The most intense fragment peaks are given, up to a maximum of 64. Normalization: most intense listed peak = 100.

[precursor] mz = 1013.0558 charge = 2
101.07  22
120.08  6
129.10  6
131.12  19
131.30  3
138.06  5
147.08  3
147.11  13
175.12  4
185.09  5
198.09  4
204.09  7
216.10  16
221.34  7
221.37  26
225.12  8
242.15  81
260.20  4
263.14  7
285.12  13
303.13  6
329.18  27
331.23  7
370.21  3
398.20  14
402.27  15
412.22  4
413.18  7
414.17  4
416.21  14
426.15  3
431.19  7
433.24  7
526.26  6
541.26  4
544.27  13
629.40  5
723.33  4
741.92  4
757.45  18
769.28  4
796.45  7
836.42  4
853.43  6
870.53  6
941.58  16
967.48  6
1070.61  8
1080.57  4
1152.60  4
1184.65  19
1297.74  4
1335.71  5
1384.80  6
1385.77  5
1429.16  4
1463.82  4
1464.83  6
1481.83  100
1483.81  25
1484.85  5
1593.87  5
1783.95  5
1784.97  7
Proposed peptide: IQSSQPSLNEAIQNLAAIK, secure, 99%
Mods: none
Chemical formula: C87H149N25O30
Precursor error: +3.4 ppm
Bond coverage: 16 of 18
Protein: Glycine N-acyltransferase (GLYAT, Q6IB77)
Protein's organism: Homo sapiens
Assignments: 101.07 Imm-Q, 129.10 y1-18, 147.11 y1, 185.09 PS internal, 198.09 QS-18 internal, 216.10 QS internal, 225.12 b2-17, 242.15 b2, 260.20 y2, 285.12 QSS-18 internal, 303.13 QSS internal, 329.18 b3, 331.23 y3, 370.21 NLAA internal, 398.20 b4-18, 402.27 y4, 412.22 PSLN internal, 416.21 b4, 431.19 QSSQ internal, 526.26 b5-18, 541.26 PSLNE internal, 544.27 b5, 629.40 y6, 757.45 y7, 796.45 y15-18^2, 870.53 y8, 941.58 y9, 1070.61 y10, 1184.65 y11, 1297.74 y12, 1384.80 y13, 1463.82 y14-18, 1464.83 y14-17, 1481.83 y14, 1783.95 y17

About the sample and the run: Taxonomy: Homo sapiens. Recorded for this sample: material: liver tissue; method: LC-MS/MS, Q Exactive HF. These are HCD spectra.